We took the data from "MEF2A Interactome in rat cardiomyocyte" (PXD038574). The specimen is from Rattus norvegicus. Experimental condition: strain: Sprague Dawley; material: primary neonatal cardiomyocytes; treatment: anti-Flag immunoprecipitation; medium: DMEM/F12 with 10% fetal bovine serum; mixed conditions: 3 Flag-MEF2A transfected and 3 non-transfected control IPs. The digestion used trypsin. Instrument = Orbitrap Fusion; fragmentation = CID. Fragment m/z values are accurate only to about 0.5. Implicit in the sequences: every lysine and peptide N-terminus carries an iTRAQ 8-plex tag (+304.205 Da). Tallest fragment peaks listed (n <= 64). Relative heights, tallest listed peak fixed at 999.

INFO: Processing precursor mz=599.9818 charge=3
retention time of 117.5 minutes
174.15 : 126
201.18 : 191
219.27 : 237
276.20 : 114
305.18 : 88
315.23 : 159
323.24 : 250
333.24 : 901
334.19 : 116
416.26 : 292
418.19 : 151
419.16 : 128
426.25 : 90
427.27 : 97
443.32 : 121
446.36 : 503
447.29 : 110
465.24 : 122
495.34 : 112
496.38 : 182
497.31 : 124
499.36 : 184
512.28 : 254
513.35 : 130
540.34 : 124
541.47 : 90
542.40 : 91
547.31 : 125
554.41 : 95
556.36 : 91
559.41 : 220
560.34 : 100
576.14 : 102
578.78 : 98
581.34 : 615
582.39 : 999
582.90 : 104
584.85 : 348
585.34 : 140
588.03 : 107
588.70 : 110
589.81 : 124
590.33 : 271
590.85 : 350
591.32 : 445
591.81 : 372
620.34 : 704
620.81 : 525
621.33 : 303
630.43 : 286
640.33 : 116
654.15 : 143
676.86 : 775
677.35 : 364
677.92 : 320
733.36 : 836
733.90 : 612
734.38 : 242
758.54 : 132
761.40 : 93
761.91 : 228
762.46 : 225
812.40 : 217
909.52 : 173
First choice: ISADAM[+15.9949]MQALLGTR 60% / ISADAMM[+15.9949]QALLGTR 40%
Source protein: Troponin I, cardiac muscle (Tnni3, P23693)
Protein's organism: Rattus norvegicus
Observed mass: 1796.924 Da
Assignments for the leading candidate: 276.20 is y2, 333.24 is y3, 446.36 is y4, 559.41 is y5, 630.43 is y6, 758.54 is y7, 554.41 is y10++, 418.19 is b1, 762.46 is b5, 909.52 is b6, 584.85 is b8++, 620.34 is b9++, 676.86 is b10++, 733.36 is b11++, 761.91 is b12++, 812.40 is b13++, 315.23 is y3-H2O, 542.40 is y5-NH3, 447.29 is y4 M+1, 560.34 is y5 M+1